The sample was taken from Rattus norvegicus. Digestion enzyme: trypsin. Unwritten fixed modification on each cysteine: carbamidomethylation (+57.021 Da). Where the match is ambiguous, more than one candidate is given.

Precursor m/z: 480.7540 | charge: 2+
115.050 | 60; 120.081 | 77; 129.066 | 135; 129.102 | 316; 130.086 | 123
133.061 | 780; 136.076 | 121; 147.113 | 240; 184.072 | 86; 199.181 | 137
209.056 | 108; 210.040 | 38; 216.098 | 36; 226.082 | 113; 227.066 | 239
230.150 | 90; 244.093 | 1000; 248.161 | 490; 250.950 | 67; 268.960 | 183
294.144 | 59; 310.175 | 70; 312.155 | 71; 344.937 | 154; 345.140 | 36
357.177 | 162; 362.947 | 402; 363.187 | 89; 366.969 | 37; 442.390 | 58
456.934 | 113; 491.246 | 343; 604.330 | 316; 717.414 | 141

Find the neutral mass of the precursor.
Neutral mass = 2 × (m/z − 1.00728) = 959.493 Da.

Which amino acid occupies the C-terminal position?
Lysine, K.

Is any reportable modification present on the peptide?
No, none.

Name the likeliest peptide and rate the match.
#1 DQIIGADTK | 99%

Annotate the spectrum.
mz,ion
129.07,int. GA
129.10,y(1)-H2O
130.09,y(1)-NH3
147.11,y(1)
216.10,a(2)
226.08,b(2)-H2O
227.07,b(2)-NH3
230.15,y(2)-H2O
244.09,b(2)
248.16,y(2)
345.14,int. GADT
357.18,b(3)
363.19,y(3)
491.25,y(5)
604.33,y(6)
717.41,y(7)

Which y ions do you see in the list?
y1, y2, y3, y5, y6 and y7.

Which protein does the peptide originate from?
isopentenyl-diphosphate Delta-isomerase (LOC134484812, A0ABK0LDG6), residues 28 to 36; it is shared, with other genes numbering 6.